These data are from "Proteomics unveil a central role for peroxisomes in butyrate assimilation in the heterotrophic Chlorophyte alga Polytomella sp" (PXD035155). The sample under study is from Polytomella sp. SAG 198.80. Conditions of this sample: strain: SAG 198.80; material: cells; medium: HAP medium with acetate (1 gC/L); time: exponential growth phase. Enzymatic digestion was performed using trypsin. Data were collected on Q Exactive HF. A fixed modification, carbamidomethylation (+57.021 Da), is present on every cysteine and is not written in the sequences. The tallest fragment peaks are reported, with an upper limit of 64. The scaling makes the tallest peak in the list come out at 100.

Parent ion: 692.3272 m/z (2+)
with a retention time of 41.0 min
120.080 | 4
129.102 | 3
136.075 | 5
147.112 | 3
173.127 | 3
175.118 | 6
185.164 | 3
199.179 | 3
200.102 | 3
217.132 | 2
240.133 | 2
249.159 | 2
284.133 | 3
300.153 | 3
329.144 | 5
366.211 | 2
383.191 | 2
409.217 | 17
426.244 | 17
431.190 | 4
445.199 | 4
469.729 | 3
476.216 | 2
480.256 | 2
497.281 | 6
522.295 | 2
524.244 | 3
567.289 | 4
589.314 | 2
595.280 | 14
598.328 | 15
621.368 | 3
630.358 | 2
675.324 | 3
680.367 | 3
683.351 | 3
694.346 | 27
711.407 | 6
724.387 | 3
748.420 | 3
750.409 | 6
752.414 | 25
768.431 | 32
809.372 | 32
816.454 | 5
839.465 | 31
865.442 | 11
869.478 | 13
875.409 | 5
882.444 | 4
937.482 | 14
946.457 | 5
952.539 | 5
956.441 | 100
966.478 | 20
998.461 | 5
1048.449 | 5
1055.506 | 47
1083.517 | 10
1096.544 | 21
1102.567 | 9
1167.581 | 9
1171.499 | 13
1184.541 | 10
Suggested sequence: GAAEVFDVADSFR
Chance of being right: 0.99
Modified residues: none
Mass error: -4.9 ppm
Matched intensity: 42%
From protein: Uncharacterized protein (PPAR00522_LOCUS3001, A0A7S0UMB7)
Residues the ladder does not order: G1-A3, S11-F12
Peak annotations: 120.080 [Imm-F], 175.118 [y1+], 200.102 [b3+], 300.153 [internal-AEV], 329.144 [b4+], 409.217 [y3+], 524.244 [y4+], 595.280 [y5+], 694.346 [y6+], 809.372 [y7+], 956.441 [y8+], 1055.506 [y9+], 1184.541 [y10+]